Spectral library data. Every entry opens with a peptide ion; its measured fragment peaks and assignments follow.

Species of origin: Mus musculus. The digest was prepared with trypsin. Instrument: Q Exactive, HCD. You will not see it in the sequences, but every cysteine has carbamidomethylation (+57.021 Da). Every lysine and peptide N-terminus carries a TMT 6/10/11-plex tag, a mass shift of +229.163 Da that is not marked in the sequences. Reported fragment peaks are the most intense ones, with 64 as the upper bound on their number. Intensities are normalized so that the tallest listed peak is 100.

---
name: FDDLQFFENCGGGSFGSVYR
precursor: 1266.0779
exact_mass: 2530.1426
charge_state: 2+
peaks:
  - {moz: 103.055, y: 1}
  - {moz: 112.087, y: 3, ann: "Imm-R-NH3"}
  - {moz: 116.071, y: 1}
  - {moz: 120.081, y: 22, ann: "Imm-F"}
  - {moz: 136.076, y: 10, ann: "Imm-Y"}
  - {moz: 158.093, y: 5, ann: "y1-NH3"}
  - {moz: 173.150, y: 3}
  - {moz: 175.119, y: 17, ann: "y1"}
  - {moz: 175.156, y: 1}
  - {moz: 176.160, y: 2}
  - {moz: 186.153, y: 4}
  - {moz: 188.160, y: 8}
  - {moz: 206.092, y: 5}
  - {moz: 230.158, y: 1}
  - {moz: 230.170, y: 59, ann: "cleaved tag"}
  - {moz: 230.182, y: 2}
  - {moz: 231.113, y: 1}
  - {moz: 274.118, y: 1}
  - {moz: 275.080, y: 1, ann: "internal NC"}
  - {moz: 277.118, y: 1, ann: "internal FE"}
  - {moz: 295.145, y: 1, ann: "internal FF"}
  - {moz: 321.156, y: 5, ann: "y2-NH3"}
  - {moz: 332.104, y: 1, ann: "internal NCG"}
  - {moz: 338.181, y: 5, ann: "y2"}
  - {moz: 349.244, y: 14, ann: "a1"}
  - {moz: 376.276, y: 1}
  - {moz: 377.239, y: 14, ann: "b1"}
  - {moz: 394.265, y: 4}
  - {moz: 395.248, y: 3}
  - {moz: 420.281, y: 3}
  - {moz: 437.251, y: 2, ann: "y3"}
  - {moz: 492.266, y: 41, ann: "b2"}
  - {moz: 509.294, y: 4}
  - {moz: 510.275, y: 1}
  - {moz: 532.249, y: 1}
  - {moz: 535.309, y: 7}
  - {moz: 581.304, y: 4, ann: "y5"}
  - {moz: 589.281, y: 2, ann: "b3-H2O"}
  - {moz: 606.291, y: 3}
  - {moz: 607.292, y: 100, ann: "b3"}
  - {moz: 692.380, y: 3, ann: "a4"}
  - {moz: 720.378, y: 13, ann: "b4"}
  - {moz: 728.371, y: 1, ann: "y6"}
  - {moz: 737.402, y: 7}
  - {moz: 820.440, y: 8, ann: "a5"}
  - {moz: 848.435, y: 20, ann: "b5"}
  - {moz: 883.966, y: 1}
  - {moz: 930.449, y: 2}
  - {moz: 967.506, y: 4, ann: "a6"}
  - {moz: 986.467, y: 5, ann: "y10"}
  - {moz: 995.502, y: 9, ann: "b6"}
  - {moz: 1142.573, y: 3, ann: "b7"}
  - {moz: 1146.499, y: 2, ann: "y11"}
  - {moz: 1243.529, y: 1}
  - {moz: 1258.078, y: 1}
  - {moz: 1260.541, y: 5, ann: "y12"}
  - {moz: 1271.614, y: 3, ann: "b8"}
  - {moz: 1536.646, y: 3, ann: "y14"}
  - {moz: 1537.652, y: 3, ann: "y14 13C"}
  - {moz: 1684.718, y: 1}
  - {moz: 1795.742, y: 1}
  - {moz: 1924.866, y: 1, ann: "y17"}
  - {moz: 1925.864, y: 3, ann: "y17 13C"}
  - {moz: 2458.266, y: 1}
Conf.: very high, 99%

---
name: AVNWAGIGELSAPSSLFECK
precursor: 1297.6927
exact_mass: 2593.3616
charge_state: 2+
peaks:
  - {moz: 175.156, y: 3}
  - {moz: 186.153, y: 4}
  - {moz: 188.160, y: 6}
  - {moz: 229.167, y: 3}
  - {moz: 230.159, y: 3}
  - {moz: 230.171, y: 100, ann: "cleaved tag"}
  - {moz: 246.652, y: 4}
  - {moz: 254.521, y: 2}
  - {moz: 272.706, y: 3}
  - {moz: 273.213, y: 33, ann: "a1"}
  - {moz: 301.207, y: 64, ann: "b1"}
  - {moz: 310.290, y: 3}
  - {moz: 357.214, y: 3}
  - {moz: 372.282, y: 11, ann: "a2"}
  - {moz: 376.276, y: 18, ann: "y1"}
  - {moz: 400.277, y: 39, ann: "b2"}
  - {moz: 486.323, y: 10, ann: "a3"}
  - {moz: 500.485, y: 3}
  - {moz: 514.320, y: 47, ann: "b3"}
  - {moz: 536.308, y: 30, ann: "y2"}
  - {moz: 536.858, y: 2}
  - {moz: 577.560, y: 3}
  - {moz: 594.509, y: 3}
  - {moz: 601.923, y: 3}
  - {moz: 621.209, y: 3}
  - {moz: 646.546, y: 3}
  - {moz: 665.351, y: 12, ann: "y3"}
  - {moz: 672.405, y: 24, ann: "a4"}
  - {moz: 700.397, y: 24, ann: "b4"}
  - {moz: 743.435, y: 3}
  - {moz: 758.071, y: 3}
  - {moz: 771.435, y: 18, ann: "b5"}
  - {moz: 812.423, y: 10, ann: "y4"}
  - {moz: 828.457, y: 36, ann: "b6"}
  - {moz: 913.544, y: 6, ann: "a7"}
  - {moz: 941.541, y: 13, ann: "b7"}
  - {moz: 986.942, y: 3}
  - {moz: 1012.535, y: 4, ann: "y6"}
  - {moz: 1127.607, y: 3, ann: "b9"}
  - {moz: 1186.951, y: 3}
  - {moz: 1196.619, y: 20, ann: "y8"}
  - {moz: 1267.650, y: 3, ann: "y9"}
  - {moz: 1526.058, y: 3}
  - {moz: 1562.208, y: 3}
  - {moz: 1653.823, y: 3, ann: "y13"}
  - {moz: 2469.795, y: 3}
  - {moz: 2640.140, y: 3}
Conf.: very high, 99%

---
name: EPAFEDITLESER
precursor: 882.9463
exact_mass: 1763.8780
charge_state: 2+
peaks:
  - {moz: 102.055, y: 3, ann: "Imm-E"}
  - {moz: 110.072, y: 7}
  - {moz: 112.087, y: 4, ann: "Imm-R-NH3"}
  - {moz: 115.087, y: 3}
  - {moz: 116.071, y: 5}
  - {moz: 120.081, y: 13, ann: "Imm-F"}
  - {moz: 136.076, y: 4}
  - {moz: 141.102, y: 8, ann: "internal PA-CO"}
  - {moz: 158.093, y: 7, ann: "y1-NH3"}
  - {moz: 169.097, y: 10, ann: "internal PA"}
  - {moz: 173.150, y: 5}
  - {moz: 175.119, y: 35, ann: "y1"}
  - {moz: 175.156, y: 3}
  - {moz: 176.160, y: 5}
  - {moz: 186.153, y: 6}
  - {moz: 187.144, y: 3, ann: "internal IT-CO"}
  - {moz: 188.160, y: 12}
  - {moz: 199.071, y: 3, ann: "internal ES-H2O"}
  - {moz: 201.123, y: 4}
  - {moz: 215.139, y: 5, ann: "internal IT"}
  - {moz: 217.082, y: 4, ann: "internal ES"}
  - {moz: 227.102, y: 1}
  - {moz: 230.170, y: 100, ann: "cleaved tag"}
  - {moz: 245.077, y: 1, ann: "internal ED"}
  - {moz: 248.181, y: 4}
  - {moz: 258.156, y: 2}
  - {moz: 277.118, y: 3, ann: "internal FE"}
  - {moz: 288.203, y: 4}
  - {moz: 304.162, y: 3, ann: "y2"}
  - {moz: 312.155, y: 3}
  - {moz: 316.166, y: 2, ann: "internal PAF"}
  - {moz: 331.218, y: 68, ann: "a1"}
  - {moz: 359.213, y: 63, ann: "b1"}
  - {moz: 374.167, y: 4, ann: "y3-NH3"}
  - {moz: 376.276, y: 6}
  - {moz: 391.193, y: 15, ann: "y3"}
  - {moz: 392.145, y: 4, ann: "internal FED"}
  - {moz: 445.208, y: 5, ann: "internal PAFE"}
  - {moz: 456.265, y: 4, ann: "b2"}
  - {moz: 499.309, y: 5, ann: "a3"}
  - {moz: 520.236, y: 4, ann: "y4"}
  - {moz: 527.303, y: 9, ann: "b3"}
  - {moz: 560.234, y: 8, ann: "internal PAFED"}
  - {moz: 566.790, y: 2}
  - {moz: 646.378, y: 2, ann: "a4"}
  - {moz: 674.371, y: 6, ann: "b4"}
  - {moz: 734.365, y: 6, ann: "y6"}
  - {moz: 776.363, y: 5}
  - {moz: 803.417, y: 7, ann: "b5"}
  - {moz: 847.451, y: 24, ann: "y7"}
  - {moz: 873.936, y: 2, ann: "prec-H2O++"}
  - {moz: 918.441, y: 19, ann: "b6"}
  - {moz: 962.477, y: 6, ann: "y8"}
  - {moz: 1032.527, y: 3}
  - {moz: 1091.525, y: 2, ann: "y9"}
  - {moz: 1115.561, y: 2}
  - {moz: 1238.586, y: 4, ann: "y10"}
  - {moz: 1309.616, y: 2, ann: "y11"}
  - {moz: 1389.662, y: 2, ann: "y12-NH3"}
  - {moz: 1406.678, y: 20, ann: "y12"}
  - {moz: 1407.682, y: 25, ann: "y12 13C"}
  - {moz: 1518.723, y: 2}
  - {moz: 1607.767, y: 5}
  - {moz: 1608.762, y: 6}
Conf.: very high, 99%

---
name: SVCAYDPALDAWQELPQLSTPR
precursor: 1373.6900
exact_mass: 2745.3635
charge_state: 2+
peaks:
  - {moz: 102.826, y: 3}
  - {moz: 115.087, y: 7}
  - {moz: 132.081, y: 2}
  - {moz: 136.076, y: 2, ann: "Imm-Y"}
  - {moz: 140.082, y: 2}
  - {moz: 141.102, y: 6, ann: "internal PA-CO"}
  - {moz: 158.093, y: 3, ann: "y1-NH3"}
  - {moz: 159.092, y: 9, ann: "Imm-W"}
  - {moz: 169.097, y: 8, ann: "internal PA"}
  - {moz: 170.060, y: 5}
  - {moz: 173.150, y: 5}
  - {moz: 175.119, y: 11, ann: "y1"}
  - {moz: 176.160, y: 7}
  - {moz: 186.153, y: 7}
  - {moz: 188.160, y: 10}
  - {moz: 226.119, y: 21, ann: "internal PQ"}
  - {moz: 230.170, y: 73, ann: "cleaved tag"}
  - {moz: 232.076, y: 2, ann: "internal CA"}
  - {moz: 255.146, y: 8, ann: "y2-NH3"}
  - {moz: 258.109, y: 3, ann: "internal QE"}
  - {moz: 260.107, y: 2, ann: "internal VC"}
  - {moz: 272.172, y: 12, ann: "y2"}
  - {moz: 284.124, y: 6, ann: "internal DPA"}
  - {moz: 287.192, y: 2}
  - {moz: 288.203, y: 10}
  - {moz: 289.208, y: 24, ann: "a1"}
  - {moz: 299.192, y: 7}
  - {moz: 317.202, y: 63, ann: "b1"}
  - {moz: 339.203, y: 9, ann: "internal LPQ"}
  - {moz: 345.197, y: 5}
  - {moz: 370.265, y: 2}
  - {moz: 388.276, y: 20, ann: "a2"}
  - {moz: 397.209, y: 10, ann: "internal DPAL"}
  - {moz: 398.260, y: 7, ann: "b2-H2O"}
  - {moz: 408.224, y: 2}
  - {moz: 416.271, y: 38, ann: "b2"}
  - {moz: 458.281, y: 6}
  - {moz: 460.252, y: 8, ann: "y4"}
  - {moz: 485.292, y: 16}
  - {moz: 491.261, y: 2}
  - {moz: 548.306, y: 23, ann: "a3"}
  - {moz: 556.330, y: 6}
  - {moz: 557.350, y: 7}
  - {moz: 573.337, y: 3, ann: "y5"}
  - {moz: 576.302, y: 58, ann: "b3"}
  - {moz: 619.344, y: 18, ann: "a4"}
  - {moz: 647.338, y: 37, ann: "b4"}
  - {moz: 754.425, y: 2}
  - {moz: 782.410, y: 11, ann: "a5"}
  - {moz: 798.447, y: 31, ann: "y7"}
  - {moz: 810.402, y: 19, ann: "b5"}
  - {moz: 853.443, y: 3}
  - {moz: 907.421, y: 2, ann: "b6-H2O"}
  - {moz: 911.526, y: 15, ann: "y8"}
  - {moz: 924.430, y: 2}
  - {moz: 925.429, y: 100, ann: "b6"}
  - {moz: 1040.571, y: 4, ann: "y9"}
  - {moz: 1168.633, y: 2, ann: "y10"}
  - {moz: 1321.626, y: 6, ann: "b10"}
  - {moz: 1425.747, y: 16, ann: "y12"}
  - {moz: 1426.753, y: 16, ann: "y12 13C"}
  - {moz: 1778.911, y: 2}
  - {moz: 1821.950, y: 11, ann: "y16"}
  - {moz: 1822.955, y: 15, ann: "y16 13C"}
Conf.: very high, 99%

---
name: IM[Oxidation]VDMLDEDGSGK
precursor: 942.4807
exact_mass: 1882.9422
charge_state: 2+
peaks:
  - {moz: 104.053, y: 5, ann: "Imm-M"}
  - {moz: 110.072, y: 5}
  - {moz: 136.075, y: 2}
  - {moz: 157.097, y: 12}
  - {moz: 158.092, y: 3}
  - {moz: 167.082, y: 4}
  - {moz: 173.150, y: 3}
  - {moz: 175.119, y: 13}
  - {moz: 175.157, y: 2}
  - {moz: 176.160, y: 4}
  - {moz: 184.108, y: 5}
  - {moz: 186.153, y: 4}
  - {moz: 188.160, y: 9}
  - {moz: 200.139, y: 3}
  - {moz: 212.103, y: 40}
  - {moz: 213.087, y: 4}
  - {moz: 230.170, y: 100, ann: "cleaved tag"}
  - {moz: 246.156, y: 3}
  - {moz: 247.074, y: 2}
  - {moz: 280.165, y: 4}
  - {moz: 297.192, y: 4}
  - {moz: 315.259, y: 39, ann: "a1"}
  - {moz: 325.187, y: 14}
  - {moz: 327.129, y: 6}
  - {moz: 343.254, y: 33, ann: "b1"}
  - {moz: 345.224, y: 14}
  - {moz: 360.159, y: 3, ann: "internal DML"}
  - {moz: 376.276, y: 9, ann: "y1"}
  - {moz: 426.291, y: 18, ann: "b2-CH4SO"}
  - {moz: 433.298, y: 13, ann: "y2"}
  - {moz: 458.170, y: 3}
  - {moz: 460.251, y: 5}
  - {moz: 471.350, y: 5}
  - {moz: 490.290, y: 6, ann: "b2"}
  - {moz: 497.366, y: 3}
  - {moz: 520.330, y: 6, ann: "y3"}
  - {moz: 525.360, y: 6, ann: "b3-CH4SO"}
  - {moz: 561.363, y: 3, ann: "a3"}
  - {moz: 577.351, y: 53, ann: "y4"}
  - {moz: 623.312, y: 5}
  - {moz: 640.386, y: 37, ann: "b4-CH4SO"}
  - {moz: 676.387, y: 6, ann: "a4"}
  - {moz: 692.378, y: 8, ann: "y5"}
  - {moz: 704.386, y: 4, ann: "b4"}
  - {moz: 760.373, y: 8}
  - {moz: 771.429, y: 7, ann: "b5-CH4SO"}
  - {moz: 803.408, y: 4, ann: "y6-H2O"}
  - {moz: 821.420, y: 14, ann: "y6"}
  - {moz: 884.507, y: 5, ann: "b6-CH4SO"}
  - {moz: 901.976, y: 3}
  - {moz: 910.479, y: 32, ann: "prec-CH4SO++"}
  - {moz: 934.967, y: 3}
  - {moz: 936.447, y: 8, ann: "y7"}
  - {moz: 999.539, y: 10, ann: "b7-CH4SO"}
  - {moz: 1003.460, y: 2}
  - {moz: 1049.529, y: 4, ann: "y8"}
  - {moz: 1060.480, y: 15}
  - {moz: 1159.552, y: 10}
  - {moz: 1180.572, y: 10, ann: "y9"}
  - {moz: 1243.611, y: 7, ann: "b9-CH4SO"}
  - {moz: 1295.594, y: 3, ann: "y10"}
  - {moz: 1477.708, y: 5, ann: "y12-CH4SO"}
  - {moz: 1662.824, y: 3}
  - {moz: 1664.825, y: 5}
Conf.: very high, 99%